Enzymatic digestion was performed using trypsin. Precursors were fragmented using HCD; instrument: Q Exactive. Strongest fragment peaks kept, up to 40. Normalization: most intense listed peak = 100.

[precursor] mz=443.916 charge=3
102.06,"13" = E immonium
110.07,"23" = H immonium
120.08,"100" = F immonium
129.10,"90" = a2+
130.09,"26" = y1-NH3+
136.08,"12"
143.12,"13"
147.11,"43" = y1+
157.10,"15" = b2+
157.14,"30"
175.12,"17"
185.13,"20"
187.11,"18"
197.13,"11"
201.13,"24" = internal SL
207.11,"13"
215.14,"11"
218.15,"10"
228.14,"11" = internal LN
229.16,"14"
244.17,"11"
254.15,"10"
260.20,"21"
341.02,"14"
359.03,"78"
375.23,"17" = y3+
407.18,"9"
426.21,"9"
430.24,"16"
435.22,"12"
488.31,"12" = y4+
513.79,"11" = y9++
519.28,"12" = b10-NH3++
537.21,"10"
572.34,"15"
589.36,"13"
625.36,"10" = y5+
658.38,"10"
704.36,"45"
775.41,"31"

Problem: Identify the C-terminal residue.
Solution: Lysine, K.

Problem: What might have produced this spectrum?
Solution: GVFSSLNHIVEK (prob. 99%)

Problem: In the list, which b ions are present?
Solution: b2.

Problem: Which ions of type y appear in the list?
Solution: y1, y3, y4, y5 and y9.